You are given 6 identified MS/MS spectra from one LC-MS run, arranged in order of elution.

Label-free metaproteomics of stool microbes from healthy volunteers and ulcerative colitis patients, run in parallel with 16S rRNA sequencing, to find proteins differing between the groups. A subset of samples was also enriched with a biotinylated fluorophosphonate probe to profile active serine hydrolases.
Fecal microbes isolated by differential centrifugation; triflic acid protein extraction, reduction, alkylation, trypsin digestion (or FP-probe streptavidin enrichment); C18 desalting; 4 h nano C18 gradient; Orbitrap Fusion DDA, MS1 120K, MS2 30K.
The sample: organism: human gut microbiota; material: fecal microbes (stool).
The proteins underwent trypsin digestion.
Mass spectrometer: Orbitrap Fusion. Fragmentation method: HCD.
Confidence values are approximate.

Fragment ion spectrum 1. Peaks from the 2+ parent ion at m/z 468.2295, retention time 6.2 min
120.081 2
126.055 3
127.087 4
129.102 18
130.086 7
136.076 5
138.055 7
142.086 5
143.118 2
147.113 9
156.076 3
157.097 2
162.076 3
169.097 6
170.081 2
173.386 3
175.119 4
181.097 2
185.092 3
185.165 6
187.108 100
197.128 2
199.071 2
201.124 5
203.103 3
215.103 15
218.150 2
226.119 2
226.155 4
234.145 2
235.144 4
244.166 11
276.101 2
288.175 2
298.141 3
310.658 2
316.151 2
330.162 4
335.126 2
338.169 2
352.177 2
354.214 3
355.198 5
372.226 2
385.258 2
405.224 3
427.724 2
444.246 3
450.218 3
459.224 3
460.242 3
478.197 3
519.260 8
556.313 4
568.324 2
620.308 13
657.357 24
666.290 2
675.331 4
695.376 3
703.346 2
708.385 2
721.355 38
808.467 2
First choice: DVTTM[Oxidation]QPK (99%)
Elemental formula: C38H66N10O15S
Theoretical neutral mass: 934.4430 Da
Precursor error: +1.6 ppm
Interpreted peaks:
129.102 y1-H2O
130.086 y1-NH3
147.113 y1
185.092 internal TT-H2O
187.108 a2
201.124 internal VT
203.103 internal TT
215.103 b2
226.119 internal QP
226.155 y2-H2O
244.166 y2
276.101 internal M[Oxidation]Q
298.141 b3-H2O
310.658 y5 2+
316.151 b3
352.177 y6-H2O 2+
354.214 y3-H2O
355.198 y3-NH3
372.226 y3
459.224 parent-H2O 2+
478.197 internal TTM[Oxidation]Q
519.260 y4
556.313 y5-CH4SO
620.308 y5
657.357 y6-CH4SO
703.346 y6-H2O
721.355 y6

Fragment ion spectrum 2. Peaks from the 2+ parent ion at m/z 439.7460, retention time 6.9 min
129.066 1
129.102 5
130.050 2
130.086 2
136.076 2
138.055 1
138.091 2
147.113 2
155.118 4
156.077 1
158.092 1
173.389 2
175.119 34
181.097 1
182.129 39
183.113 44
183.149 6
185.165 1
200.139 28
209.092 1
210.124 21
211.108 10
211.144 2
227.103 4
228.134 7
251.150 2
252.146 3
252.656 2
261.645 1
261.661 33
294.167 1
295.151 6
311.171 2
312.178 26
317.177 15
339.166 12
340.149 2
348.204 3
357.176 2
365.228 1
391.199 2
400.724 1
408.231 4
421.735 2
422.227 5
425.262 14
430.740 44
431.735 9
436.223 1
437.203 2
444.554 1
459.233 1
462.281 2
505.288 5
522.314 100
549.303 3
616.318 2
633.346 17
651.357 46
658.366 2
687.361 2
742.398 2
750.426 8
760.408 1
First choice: QVEPLHR (99%)
Elemental formula: C38H63N13O11
Theoretical neutral mass: 877.4770 Da
Precursor error: +0.5 ppm
Interpreted peaks:
158.092 y1-NH3
175.119 y1
183.149 internal PL-CO
200.139 a2
209.092 internal EP-H2O
210.124 b2-H2O
211.108 b2-NH3
211.144 internal PL
227.103 internal EP
228.134 b2
251.150 internal LH
261.661 y4 2+
294.167 y2-H2O
295.151 y2-NH3
312.178 y2
317.177 y5-H2O 2+
339.166 b3-H2O
340.149 b3-NH3
348.204 internal PLH
357.176 b3
408.231 y3-NH3
425.262 y3
430.740 parent-H2O 2+
436.223 b4-H2O
437.203 b4-NH3
505.288 y4-NH3
522.314 y4
549.303 b5-H2O
633.346 y5-H2O
651.357 y5
750.426 y6

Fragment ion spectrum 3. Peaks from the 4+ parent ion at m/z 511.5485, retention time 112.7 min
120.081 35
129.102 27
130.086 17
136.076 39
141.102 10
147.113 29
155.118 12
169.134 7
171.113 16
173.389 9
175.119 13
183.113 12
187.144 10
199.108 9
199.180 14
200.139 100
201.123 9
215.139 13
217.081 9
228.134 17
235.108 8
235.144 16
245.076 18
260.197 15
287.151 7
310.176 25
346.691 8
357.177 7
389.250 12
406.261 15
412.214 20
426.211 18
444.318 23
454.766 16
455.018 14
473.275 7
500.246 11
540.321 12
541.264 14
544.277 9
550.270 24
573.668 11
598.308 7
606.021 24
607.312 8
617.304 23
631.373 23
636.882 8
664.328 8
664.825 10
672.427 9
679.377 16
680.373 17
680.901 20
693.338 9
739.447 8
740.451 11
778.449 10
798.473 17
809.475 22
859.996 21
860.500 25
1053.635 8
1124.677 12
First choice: NIPTGTVVHAIELRPLGGAK (90%)
Elemental formula: C91H155N27O26
Theoretical neutral mass: 2042.1637 Da
Precursor error: +0.6 ppm
Interpreted peaks:
129.102 y1-H2O
130.086 y1-NH3
147.113 y1
200.139 a2
201.123 y2-NH3
228.134 b2
357.177 internal PTGT
406.261 y8 2+
454.766 y18 4+
455.018 y18 4+ isotope
573.668 y17 3+
606.021 y18 3+
631.373 y12 2+
680.901 y13 2+
809.475 y16 2+
859.996 y17 2+
860.500 y17 2+ isotope
1053.635 y10
1124.677 y11

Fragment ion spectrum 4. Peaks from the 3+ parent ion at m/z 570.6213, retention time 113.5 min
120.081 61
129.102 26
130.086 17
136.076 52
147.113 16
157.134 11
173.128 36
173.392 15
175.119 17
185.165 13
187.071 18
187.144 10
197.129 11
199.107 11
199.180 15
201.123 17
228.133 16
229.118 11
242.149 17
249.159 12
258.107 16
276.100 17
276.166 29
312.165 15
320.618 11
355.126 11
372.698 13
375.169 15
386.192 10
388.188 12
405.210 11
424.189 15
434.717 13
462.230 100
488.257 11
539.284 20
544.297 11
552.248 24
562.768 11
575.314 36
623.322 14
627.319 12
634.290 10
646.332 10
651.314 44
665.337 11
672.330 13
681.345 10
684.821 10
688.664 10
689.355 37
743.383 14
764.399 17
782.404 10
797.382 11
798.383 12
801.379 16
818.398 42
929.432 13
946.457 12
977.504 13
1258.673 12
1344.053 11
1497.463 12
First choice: YLM[Oxidation]QVLQENLGETR (99%)
Elemental formula: C73H120N20O25S
Theoretical neutral mass: 1708.8454 Da
Precursor error: -2.0 ppm
Interpreted peaks:
136.076 imm Y
175.119 y1
187.071 internal GE
228.133 internal QV
242.149 internal LQ
249.159 a2
258.107 internal QE
276.100 internal M[Oxidation]Q
276.166 y2
375.169 internal M[Oxidation]QV
405.210 y3
424.189 b3
462.230 y4
488.257 internal LM[Oxidation]QV
552.248 b4
575.314 y5
623.322 a5
634.290 b5-NH3
651.314 b5
672.330 y6-NH3
689.355 y6
764.399 b6
801.379 y7-NH3
818.398 y7
929.432 y8-NH3
946.457 y8

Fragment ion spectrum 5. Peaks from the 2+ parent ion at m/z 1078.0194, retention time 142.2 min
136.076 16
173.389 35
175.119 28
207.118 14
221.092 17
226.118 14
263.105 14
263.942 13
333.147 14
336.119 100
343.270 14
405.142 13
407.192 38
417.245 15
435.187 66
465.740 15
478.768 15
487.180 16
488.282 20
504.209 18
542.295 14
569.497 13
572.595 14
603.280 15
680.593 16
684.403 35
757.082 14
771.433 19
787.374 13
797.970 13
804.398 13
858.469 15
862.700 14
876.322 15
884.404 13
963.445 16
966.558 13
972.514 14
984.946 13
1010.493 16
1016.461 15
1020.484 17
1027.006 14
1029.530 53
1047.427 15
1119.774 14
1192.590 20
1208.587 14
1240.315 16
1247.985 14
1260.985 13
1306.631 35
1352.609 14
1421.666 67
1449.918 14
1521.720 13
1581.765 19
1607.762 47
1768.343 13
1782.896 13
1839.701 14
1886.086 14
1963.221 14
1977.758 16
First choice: GYDVISVDNYGNSSPVALER (99%)
Elemental formula: C93H143N25O34
Theoretical neutral mass: 2154.0229 Da
Precursor error: +0.6 ppm
Interpreted peaks:
136.076 imm Y
175.119 y1
221.092 b2
336.119 b3
407.192 a4
417.245 y3
435.187 b4
488.282 y4
684.403 y6
771.433 y7
858.469 y8
963.445 b9
972.514 y9
1029.530 y10
1192.590 y11
1306.631 y12
1421.666 y13
1607.762 y15

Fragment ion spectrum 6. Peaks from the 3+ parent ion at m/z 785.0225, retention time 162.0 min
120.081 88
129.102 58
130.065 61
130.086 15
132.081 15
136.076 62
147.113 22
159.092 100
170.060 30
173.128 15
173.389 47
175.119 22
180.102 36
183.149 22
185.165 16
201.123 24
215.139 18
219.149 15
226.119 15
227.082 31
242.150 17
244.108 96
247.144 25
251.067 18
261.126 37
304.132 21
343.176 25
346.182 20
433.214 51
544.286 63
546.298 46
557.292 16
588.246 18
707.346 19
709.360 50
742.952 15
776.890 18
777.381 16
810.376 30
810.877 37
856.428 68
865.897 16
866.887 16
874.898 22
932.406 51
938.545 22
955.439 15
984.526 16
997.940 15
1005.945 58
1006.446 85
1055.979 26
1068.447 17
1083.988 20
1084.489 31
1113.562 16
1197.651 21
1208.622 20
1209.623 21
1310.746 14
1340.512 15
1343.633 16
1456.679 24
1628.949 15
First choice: WGVFDEYNNDEKFYLSNGR (99%)
Elemental formula: C107H145N27O34
Theoretical neutral mass: 2352.0447 Da
Precursor error: +0.4 ppm
Interpreted peaks:
120.081 imm F
136.076 imm Y
159.092 imm W
173.128 internal LS-CO
175.119 y1
201.123 internal LS
219.149 internal VF-CO
244.108 b2
247.144 internal VF
343.176 b3
346.182 y3
433.214 y4
546.298 y5
557.292 y9 2+
709.360 y6
810.376 y13 2+
810.877 y13 2+ isotope
856.428 y7
865.897 y14-H2O 2+
874.898 y14 2+
932.406 y15 2+
984.526 y8
1005.945 y16 2+
1006.446 y16 2+ isotope
1083.988 y18 2+
1084.489 y18 2+ isotope
1113.562 y9
1456.679 y12